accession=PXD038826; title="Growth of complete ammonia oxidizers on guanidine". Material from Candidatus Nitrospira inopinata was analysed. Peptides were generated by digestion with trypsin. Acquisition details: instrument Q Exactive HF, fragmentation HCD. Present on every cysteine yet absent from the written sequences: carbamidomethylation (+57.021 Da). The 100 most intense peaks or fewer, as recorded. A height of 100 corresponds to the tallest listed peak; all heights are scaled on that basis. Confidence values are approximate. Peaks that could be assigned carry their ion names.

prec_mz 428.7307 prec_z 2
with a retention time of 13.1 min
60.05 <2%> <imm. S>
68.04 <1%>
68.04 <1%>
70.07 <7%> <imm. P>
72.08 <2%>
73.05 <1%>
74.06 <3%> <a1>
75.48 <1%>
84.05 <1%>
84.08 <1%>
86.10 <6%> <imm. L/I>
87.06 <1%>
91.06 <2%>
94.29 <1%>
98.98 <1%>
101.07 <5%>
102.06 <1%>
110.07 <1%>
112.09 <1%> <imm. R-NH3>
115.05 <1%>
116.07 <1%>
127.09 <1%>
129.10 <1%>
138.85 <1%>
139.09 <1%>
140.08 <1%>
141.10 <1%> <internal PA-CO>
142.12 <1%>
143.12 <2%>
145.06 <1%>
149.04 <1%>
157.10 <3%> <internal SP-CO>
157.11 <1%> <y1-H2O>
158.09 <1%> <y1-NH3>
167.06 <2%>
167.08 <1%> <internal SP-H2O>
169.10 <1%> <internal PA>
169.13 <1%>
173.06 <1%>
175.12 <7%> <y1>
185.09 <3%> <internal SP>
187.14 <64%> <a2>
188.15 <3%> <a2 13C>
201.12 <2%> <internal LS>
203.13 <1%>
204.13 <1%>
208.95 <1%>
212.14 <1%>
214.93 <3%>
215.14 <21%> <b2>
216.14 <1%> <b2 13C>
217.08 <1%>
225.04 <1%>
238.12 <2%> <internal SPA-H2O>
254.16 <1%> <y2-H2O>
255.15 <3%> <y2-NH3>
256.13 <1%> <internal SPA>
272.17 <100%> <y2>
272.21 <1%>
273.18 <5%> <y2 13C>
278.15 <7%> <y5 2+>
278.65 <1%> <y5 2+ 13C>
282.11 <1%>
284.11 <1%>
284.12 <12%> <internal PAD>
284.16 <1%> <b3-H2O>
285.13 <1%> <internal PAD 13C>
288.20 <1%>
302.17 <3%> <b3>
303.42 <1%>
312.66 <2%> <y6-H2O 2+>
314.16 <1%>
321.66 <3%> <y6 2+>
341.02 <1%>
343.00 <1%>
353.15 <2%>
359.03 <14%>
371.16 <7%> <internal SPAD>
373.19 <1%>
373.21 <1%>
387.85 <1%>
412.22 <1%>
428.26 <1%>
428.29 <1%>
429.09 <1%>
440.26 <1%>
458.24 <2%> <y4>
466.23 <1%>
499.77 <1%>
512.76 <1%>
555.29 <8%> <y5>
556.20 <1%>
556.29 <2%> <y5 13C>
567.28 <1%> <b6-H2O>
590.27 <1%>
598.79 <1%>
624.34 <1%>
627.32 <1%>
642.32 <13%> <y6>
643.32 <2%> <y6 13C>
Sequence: TLSPADPR
P(correct): 95%
Competing matches: none
Modifications: none
Elemental formula: C36H61N11O13
Theoretical neutral mass: 855.4450 Da
Mass error: +2.1 ppm
Backbone bonds with an ion: 5 of 7
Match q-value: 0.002
Protein's organism: Candidatus Nitrospira
Precursor neutral mass: 855.447 Da